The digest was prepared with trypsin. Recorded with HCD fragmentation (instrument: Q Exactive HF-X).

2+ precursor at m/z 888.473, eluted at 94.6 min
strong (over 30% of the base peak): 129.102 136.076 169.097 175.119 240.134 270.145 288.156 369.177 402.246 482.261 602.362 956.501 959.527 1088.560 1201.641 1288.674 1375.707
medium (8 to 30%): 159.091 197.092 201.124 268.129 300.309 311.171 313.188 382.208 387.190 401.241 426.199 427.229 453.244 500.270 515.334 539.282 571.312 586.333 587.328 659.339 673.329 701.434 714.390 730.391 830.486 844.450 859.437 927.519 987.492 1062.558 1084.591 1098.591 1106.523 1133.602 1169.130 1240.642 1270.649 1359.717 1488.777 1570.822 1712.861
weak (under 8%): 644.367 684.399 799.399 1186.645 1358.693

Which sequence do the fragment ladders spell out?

Taking the precursor at m/z 888.473 with its charge of 2+, we get a neutral mass of 1774.931 Da.

The y ions, taken from the C-terminus, build up from water plus a proton (19.018):
y1 175.119: +156.101 = R
y3 402.246: +227.127 = perhaps A + R, or L/I + N, or Q + V (order unknown)
y4 515.334: +113.088 = L/I
y5 602.362: +87.028 = S
y6 701.434: +99.072 = V
y8 959.527: +258.093 = tentatively E + E
y9 1088.560: +129.033 = E
y10 1201.641: +113.081 = L/I
y11 1288.674: +87.033 = S
y12 1375.707: +87.033 = S
y13 1488.777: +113.070 = L/I
MH+ - last y ion: 287.16 = an unassigned stretch

Stepping through the b ions from the N-terminus, beginning from a proton (1.007):
b 288.156: +287.149 = perhaps M + R (order unknown)
b 401.241: +113.085 = L/I

These singly charged ions give only part of the sequence: [287.149]LSSLE[258.093]VSL[227.127]R. Leu and Ile weigh the same, so both are written L.

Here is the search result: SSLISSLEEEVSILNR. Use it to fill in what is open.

287.149 Da is SSL, whose residues add up to 287.148.
258.093 Da is EE, whose residues add up to 258.085.
227.127 Da is LN, whose residues add up to 227.127.
Peptide mass: 1774.931 Da (calculated).

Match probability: 99%
Ions assigned: y1 175.119 | y3 402.246 | y4 515.334 | y5 602.362 | y6 701.434 | y8 959.527 | y9 1088.560 | y10 1201.641 | y11 1288.674 | y12 1375.707 | y13 1488.777 | b3 288.156 | b4 401.241 | y6-NH3 684.399 | y12-NH3 1358.693 | b3-H2O 270.145 | int. SL 201.124